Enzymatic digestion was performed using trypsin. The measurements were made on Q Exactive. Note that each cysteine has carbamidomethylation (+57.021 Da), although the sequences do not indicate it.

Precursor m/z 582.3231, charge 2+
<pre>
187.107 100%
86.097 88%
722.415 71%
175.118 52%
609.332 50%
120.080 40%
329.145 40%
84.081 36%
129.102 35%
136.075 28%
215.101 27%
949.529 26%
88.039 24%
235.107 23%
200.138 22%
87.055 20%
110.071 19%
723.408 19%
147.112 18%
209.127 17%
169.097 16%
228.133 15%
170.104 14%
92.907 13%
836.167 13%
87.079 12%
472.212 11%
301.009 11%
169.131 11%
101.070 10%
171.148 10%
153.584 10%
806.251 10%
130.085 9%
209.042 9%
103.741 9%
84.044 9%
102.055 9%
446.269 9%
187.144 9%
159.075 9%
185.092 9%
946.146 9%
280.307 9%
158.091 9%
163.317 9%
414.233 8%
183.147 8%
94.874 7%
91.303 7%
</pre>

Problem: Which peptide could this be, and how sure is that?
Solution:
1. DVNIIYTGLR | confident, 99%

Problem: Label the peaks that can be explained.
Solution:
187.107 a2+
86.097 L/I immonium
722.415 y6+
175.118 y1+
609.332 y5+
329.145 b3+
136.075 Y immonium
215.101 b2+
88.039 a1+
200.138 int NI-CO
87.055 N immonium
228.133 int NI
446.269 y4+
159.075 int TG
158.091 y1-NH3+